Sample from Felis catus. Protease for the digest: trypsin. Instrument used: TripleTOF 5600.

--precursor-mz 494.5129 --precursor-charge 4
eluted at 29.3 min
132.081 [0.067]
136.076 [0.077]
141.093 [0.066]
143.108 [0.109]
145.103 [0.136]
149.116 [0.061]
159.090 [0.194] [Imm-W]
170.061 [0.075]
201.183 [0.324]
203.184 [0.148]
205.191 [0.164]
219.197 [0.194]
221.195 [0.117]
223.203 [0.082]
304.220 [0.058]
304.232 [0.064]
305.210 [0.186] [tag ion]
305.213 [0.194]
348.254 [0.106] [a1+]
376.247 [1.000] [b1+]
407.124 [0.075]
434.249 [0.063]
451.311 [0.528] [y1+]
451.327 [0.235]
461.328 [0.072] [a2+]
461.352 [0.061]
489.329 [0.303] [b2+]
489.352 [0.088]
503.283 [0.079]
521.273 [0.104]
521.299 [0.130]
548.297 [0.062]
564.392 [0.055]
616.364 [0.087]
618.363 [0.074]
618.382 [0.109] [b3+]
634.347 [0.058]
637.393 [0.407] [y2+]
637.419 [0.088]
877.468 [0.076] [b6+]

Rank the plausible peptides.
(itraq8)-ALESGDM(ox)NTVWK(itraq8) (prob. 99%)

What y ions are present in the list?
y1 and y2.

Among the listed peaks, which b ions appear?
b1, b2, b3 and b6.

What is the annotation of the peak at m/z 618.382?
Identity of m/z 618.382: b3+ - the first 3 residues (ALE), charge 1+.

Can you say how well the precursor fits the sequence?
The theoretical value, m/z 494.5158, yields a relative error of -5.9 ppm.